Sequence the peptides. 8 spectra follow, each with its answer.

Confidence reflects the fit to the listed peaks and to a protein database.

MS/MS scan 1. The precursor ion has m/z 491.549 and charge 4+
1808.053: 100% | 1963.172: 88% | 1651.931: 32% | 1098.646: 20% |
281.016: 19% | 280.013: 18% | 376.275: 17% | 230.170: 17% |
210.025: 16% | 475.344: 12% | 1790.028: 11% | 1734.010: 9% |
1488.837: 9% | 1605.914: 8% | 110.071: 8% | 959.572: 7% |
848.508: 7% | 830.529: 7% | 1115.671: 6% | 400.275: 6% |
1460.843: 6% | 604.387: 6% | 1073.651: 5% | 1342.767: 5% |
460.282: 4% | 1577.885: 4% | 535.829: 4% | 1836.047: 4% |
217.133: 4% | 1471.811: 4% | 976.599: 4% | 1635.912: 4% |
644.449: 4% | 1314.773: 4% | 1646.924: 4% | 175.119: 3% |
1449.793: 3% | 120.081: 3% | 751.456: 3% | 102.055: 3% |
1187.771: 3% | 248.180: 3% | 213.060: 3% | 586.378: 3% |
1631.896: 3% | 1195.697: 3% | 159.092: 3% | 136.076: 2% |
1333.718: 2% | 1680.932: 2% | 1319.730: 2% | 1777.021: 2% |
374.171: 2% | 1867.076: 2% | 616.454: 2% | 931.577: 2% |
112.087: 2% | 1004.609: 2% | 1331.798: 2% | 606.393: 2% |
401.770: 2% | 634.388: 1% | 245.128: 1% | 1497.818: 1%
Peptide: [TMT6plex]-GK[TMT6plex]WERPFEVK[TMT6plex] (prob. 99%)
Calculated mass: 1962.1660 Da
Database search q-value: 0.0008
Peaks accounted for:
y1	376.275
y2	475.344
y3	604.387
y4	751.456
y5	848.508
y6	1004.609
y8	1319.730
b2	644.449
b3	830.529
b4	959.572
b5	1115.671
b8	1488.837
y3-H2O	586.378
b5-NH3	1098.646
b6-NH3	1195.697
b7-NH3	1342.767
b8-NH3	1471.811
a2	616.454
a4	931.577
a8	1460.843
precursor	1963.172
int. PFE	374.171
E immonium	102.055
R-NH3 immonium	112.087
F immonium	120.081
W immonium	159.092
intact tag	230.170

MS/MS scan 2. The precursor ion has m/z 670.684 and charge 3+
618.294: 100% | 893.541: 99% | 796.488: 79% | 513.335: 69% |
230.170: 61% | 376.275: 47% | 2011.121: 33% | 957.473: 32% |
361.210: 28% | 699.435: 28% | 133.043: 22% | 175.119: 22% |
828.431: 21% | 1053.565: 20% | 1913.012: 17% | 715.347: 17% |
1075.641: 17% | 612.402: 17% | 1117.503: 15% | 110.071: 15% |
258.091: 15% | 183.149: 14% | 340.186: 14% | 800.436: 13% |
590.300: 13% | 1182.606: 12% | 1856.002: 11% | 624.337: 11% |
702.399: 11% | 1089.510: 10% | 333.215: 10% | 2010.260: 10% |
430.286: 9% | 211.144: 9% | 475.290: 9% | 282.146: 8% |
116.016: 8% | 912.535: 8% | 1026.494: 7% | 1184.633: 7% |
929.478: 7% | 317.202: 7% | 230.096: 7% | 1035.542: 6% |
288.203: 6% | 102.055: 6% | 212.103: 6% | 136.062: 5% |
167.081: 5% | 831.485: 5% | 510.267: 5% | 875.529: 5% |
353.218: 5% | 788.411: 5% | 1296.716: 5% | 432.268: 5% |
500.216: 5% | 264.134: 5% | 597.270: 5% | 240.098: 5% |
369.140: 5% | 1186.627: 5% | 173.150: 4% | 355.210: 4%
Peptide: [TMT6plex]-MPC[Carbamidomethyl]PLEC[Carbamidomethyl]PPSVHK[TMT6plex] (prob. 99%)
Calculated mass: 2009.0302 Da
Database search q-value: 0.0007
Peaks accounted for:
y1	376.275
y2	513.335
y3	612.402
y4	699.435
y5	796.488
y6	893.541
y7	1053.565
y8	1182.606
b1	361.210
b3	618.294
b4	715.347
b5	828.431
b6	957.473
b7	1117.503
y6-H2O	875.529
a1	333.215
a3	590.300
a5	800.436
a6	929.478
a7	1089.510
int. PL-CO	183.149
int. PL	211.144
int. PC[Carbamidomethyl]-CO	230.096
int. PC[Carbamidomethyl]	258.091
int. PPS-H2O	264.134
int. PPS	282.146
int. PLE	340.186
int. C[Carbamidomethyl]PLE	500.216
int. PC[Carbamidomethyl]PLE	597.270
E immonium	102.055
H immonium	110.071
C(cam) immonium	133.043
intact tag	230.170

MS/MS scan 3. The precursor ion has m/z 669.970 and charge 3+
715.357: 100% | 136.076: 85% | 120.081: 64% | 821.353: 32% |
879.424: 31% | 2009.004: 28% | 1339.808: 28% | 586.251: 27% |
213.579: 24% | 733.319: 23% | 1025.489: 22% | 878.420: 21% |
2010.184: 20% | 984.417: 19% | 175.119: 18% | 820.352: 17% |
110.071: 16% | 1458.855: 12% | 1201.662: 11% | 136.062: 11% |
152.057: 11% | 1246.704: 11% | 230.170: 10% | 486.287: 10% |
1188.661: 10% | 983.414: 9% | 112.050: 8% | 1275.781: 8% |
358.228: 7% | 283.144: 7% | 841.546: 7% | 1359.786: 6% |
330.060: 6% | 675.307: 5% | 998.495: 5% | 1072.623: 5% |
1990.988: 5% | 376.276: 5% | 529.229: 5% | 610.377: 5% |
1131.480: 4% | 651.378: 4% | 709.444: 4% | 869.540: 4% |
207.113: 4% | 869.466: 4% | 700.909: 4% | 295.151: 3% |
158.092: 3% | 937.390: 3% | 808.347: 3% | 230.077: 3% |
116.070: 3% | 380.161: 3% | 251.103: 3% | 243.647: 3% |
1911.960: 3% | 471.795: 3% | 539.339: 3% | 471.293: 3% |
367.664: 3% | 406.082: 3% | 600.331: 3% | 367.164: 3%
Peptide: [TMT6plex]-GAQGGDYFYSFGGC[Carbamidomethyl]HR (prob. 99%)
Calculated mass: 2006.8896 Da
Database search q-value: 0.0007
Peaks accounted for:
y1	175.119
y4	529.229
y5	586.251
y6	733.319
y6^2+	367.164
y7	820.352
y8	983.414
b2	358.228
b3	486.287
b5	600.331
b6	715.357
b7	878.420
b8	1025.489
y1-NH3	158.092
y2-NH3	295.151
int. GGD	230.077
int. YS	251.103
H immonium	110.071
F immonium	120.081
Y immonium	136.076
intact tag	230.170

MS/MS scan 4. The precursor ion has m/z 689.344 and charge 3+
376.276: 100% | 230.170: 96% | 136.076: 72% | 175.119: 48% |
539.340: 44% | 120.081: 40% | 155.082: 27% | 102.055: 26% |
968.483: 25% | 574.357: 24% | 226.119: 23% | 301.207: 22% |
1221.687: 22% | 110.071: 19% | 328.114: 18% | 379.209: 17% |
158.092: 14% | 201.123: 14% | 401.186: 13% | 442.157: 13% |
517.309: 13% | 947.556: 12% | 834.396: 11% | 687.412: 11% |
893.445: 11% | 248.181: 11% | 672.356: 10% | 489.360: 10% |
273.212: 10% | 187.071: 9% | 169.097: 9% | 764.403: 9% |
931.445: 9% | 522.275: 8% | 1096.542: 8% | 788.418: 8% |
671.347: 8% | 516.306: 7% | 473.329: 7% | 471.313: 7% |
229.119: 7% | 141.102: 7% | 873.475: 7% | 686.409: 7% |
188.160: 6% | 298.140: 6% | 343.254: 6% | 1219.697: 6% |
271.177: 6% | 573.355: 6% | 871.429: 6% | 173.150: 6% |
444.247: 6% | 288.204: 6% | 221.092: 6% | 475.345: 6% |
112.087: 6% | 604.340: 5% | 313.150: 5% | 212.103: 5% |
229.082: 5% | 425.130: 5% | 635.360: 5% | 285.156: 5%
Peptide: [TMT6plex]-EYIEELEPPTDSSTAR (prob. 90%)
Calculated mass: 2065.0054 Da
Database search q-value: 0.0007
Peaks accounted for:
y1	175.119
y8	834.396
y9	931.445
b2	522.275
b3	635.360
b4	764.403
b5	893.445
y1-NH3	158.092
E immonium	102.055
R-NH3 immonium	112.087
Y immonium	136.076
intact tag	230.170

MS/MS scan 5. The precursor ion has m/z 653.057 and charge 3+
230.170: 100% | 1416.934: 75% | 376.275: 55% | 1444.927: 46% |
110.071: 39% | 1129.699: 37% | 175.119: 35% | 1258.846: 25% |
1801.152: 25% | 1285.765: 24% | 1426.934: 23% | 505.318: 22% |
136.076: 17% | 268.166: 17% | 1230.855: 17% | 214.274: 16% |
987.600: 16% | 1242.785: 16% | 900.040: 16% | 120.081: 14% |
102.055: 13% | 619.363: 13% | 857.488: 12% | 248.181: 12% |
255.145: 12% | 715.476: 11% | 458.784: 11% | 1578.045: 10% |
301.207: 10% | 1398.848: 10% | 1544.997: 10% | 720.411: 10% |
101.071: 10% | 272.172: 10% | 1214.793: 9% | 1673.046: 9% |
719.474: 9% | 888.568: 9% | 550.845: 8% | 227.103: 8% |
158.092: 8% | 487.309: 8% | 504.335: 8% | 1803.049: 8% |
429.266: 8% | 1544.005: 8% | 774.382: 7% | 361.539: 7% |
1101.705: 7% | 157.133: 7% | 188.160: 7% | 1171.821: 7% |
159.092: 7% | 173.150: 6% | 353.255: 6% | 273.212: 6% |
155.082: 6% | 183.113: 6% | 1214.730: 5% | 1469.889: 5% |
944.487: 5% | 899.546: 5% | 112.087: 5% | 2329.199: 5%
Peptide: [TMT6plex]-NK[TMT6plex]GSAALGGALALAER (prob. 90%)
Calculated mass: 1956.1522 Da
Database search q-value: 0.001
Peaks accounted for:
y1	175.119
y9	857.488
b5^2+	458.784
b6	987.600
b7^2+	550.845
b9	1214.730
b10	1285.765
b11	1398.848
b12	1469.889
y1-NH3	158.092
E immonium	102.055
R-NH3 immonium	112.087
intact tag	230.170

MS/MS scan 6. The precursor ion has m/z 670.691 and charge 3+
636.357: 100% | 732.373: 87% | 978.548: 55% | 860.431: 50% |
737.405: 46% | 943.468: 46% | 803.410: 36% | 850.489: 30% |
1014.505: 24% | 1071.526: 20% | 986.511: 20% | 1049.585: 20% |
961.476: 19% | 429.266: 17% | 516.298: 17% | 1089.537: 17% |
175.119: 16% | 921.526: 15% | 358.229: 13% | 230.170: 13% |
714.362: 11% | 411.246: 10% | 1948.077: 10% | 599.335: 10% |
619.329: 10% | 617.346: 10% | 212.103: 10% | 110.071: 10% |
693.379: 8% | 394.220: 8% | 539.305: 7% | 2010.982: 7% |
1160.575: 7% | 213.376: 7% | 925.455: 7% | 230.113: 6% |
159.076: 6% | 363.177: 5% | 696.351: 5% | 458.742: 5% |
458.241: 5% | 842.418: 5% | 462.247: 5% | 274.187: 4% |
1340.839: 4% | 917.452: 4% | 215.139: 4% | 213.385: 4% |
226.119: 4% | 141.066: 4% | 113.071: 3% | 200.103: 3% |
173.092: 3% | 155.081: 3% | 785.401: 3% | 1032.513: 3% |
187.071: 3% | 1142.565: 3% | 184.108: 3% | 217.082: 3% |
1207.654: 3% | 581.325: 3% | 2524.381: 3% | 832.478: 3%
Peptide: [TMT6plex]-QASTDAGTAGALTPQHVR (prob. 99%)
Calculated mass: 2009.0493 Da
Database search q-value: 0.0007
Peaks accounted for:
y1	175.119
y2	274.187
y3	411.246
y4	539.305
y5	636.357
y6	737.405
y7	850.489
y8	921.526
y9	978.548
y10	1049.585
y12	1207.654
b1	358.229
b2	429.266
b3	516.298
b4	617.346
b5	732.373
b6	803.410
b7	860.431
b8	961.476
b9	1032.513
b10	1089.537
b11	1160.575
y3-NH3	394.220
y5-NH3	619.329
y7-H2O	832.478
b4-H2O	599.335
b5-H2O	714.362
b6-H2O	785.401
b7-H2O	842.418
b8-H2O	943.468
b9-H2O	1014.505
b10-H2O	1071.526
b11-H2O	1142.565
int. AS-H2O	141.066
int. TA-H2O	155.081
int. AS	159.076
int. TA	173.092
int. DA	187.071
int. AGA	200.103
int. AGT-H2O	212.103
int. LT	215.139
int. TD	217.082
int. PQ	226.119
int. AGT	230.113
int. PQH	363.177
int. PQHV	462.247
H immonium	110.071
intact tag	230.170

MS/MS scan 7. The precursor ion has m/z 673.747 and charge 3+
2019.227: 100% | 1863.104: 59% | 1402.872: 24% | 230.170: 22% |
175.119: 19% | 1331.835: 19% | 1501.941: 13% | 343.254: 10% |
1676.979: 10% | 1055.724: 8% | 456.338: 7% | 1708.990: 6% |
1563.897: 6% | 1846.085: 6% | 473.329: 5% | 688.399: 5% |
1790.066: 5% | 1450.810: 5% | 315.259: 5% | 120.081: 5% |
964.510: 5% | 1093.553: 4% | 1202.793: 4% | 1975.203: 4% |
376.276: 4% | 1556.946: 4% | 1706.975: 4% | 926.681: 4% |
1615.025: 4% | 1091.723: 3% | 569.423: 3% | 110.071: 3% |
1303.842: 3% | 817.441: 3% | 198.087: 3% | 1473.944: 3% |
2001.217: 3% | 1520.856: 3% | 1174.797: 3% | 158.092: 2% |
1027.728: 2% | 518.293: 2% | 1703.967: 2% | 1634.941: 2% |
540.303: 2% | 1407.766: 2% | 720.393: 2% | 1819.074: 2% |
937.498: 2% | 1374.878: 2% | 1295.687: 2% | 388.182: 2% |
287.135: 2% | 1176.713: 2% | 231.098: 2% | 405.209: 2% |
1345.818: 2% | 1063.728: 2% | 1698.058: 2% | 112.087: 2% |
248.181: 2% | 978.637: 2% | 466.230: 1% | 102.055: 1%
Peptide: [TMT6plex]-LLLK[TMT6plex]EFEAVLTER (prob. 99%)
Calculated mass: 2018.2182 Da
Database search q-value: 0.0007
Peaks accounted for:
y1	175.119
y3	405.209
y4	518.293
y6	688.399
y7	817.441
y8	964.510
y9	1093.553
y10	1450.810
y11	1563.897
y12	1676.979
b1	343.254
b2	456.338
b3	569.423
b4	926.681
b5	1055.724
b6	1202.793
b7	1331.835
b8	1402.872
b9	1501.941
b10	1615.025
y1-NH3	158.092
y2-NH3	287.135
y3-NH3	388.182
b11-H2O	1698.058
a1	315.259
a5	1027.728
a6	1174.797
a7	1303.842
a8	1374.878
a9	1473.944
precursor	2019.227
E immonium	102.055
R-NH3 immonium	112.087
F immonium	120.081
intact tag	230.170

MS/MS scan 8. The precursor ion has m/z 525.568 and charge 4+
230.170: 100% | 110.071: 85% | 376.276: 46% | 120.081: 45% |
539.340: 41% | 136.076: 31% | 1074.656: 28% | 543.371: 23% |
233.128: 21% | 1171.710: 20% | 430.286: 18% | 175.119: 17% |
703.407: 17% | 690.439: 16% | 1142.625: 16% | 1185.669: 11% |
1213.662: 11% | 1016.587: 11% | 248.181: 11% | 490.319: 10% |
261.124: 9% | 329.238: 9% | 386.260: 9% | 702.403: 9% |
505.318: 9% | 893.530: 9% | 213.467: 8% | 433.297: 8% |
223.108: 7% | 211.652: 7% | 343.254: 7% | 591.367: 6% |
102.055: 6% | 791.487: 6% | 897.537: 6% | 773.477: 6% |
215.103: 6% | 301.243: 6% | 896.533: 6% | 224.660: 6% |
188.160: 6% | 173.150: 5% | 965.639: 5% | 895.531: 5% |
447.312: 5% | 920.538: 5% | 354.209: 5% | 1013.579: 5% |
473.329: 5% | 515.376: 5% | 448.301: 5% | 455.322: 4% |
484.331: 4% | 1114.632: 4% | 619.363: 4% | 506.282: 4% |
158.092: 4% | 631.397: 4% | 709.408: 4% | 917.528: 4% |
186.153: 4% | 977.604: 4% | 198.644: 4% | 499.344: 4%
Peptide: [TMT6plex]-VTLFTHPPK[TMT6plex]DEK[TMT6plex] (prob. 99%)
Calculated mass: 2098.2395 Da
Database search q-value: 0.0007
Peaks accounted for:
y1	376.276
y2	505.318
y4	977.604
y5	1074.656
y6	1171.710
b1	329.238
b2	430.286
b3	543.371
b4	690.439
b5	791.487
b5-H2O	773.477
a1	301.243
a3	515.376
E immonium	102.055
H immonium	110.071
F immonium	120.081
intact tag	230.170

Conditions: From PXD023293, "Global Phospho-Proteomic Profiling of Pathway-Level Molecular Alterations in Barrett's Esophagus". organism=Homo sapiens. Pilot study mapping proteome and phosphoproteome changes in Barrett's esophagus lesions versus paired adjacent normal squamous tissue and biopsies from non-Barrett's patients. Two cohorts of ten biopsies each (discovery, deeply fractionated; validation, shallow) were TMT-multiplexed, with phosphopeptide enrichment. Proteins were digested with trypsin. Source instrument: Q Exactive HF-X. Multiply charged fragments may be listed at their singly charged m/z, since the data were charge-deconvoluted.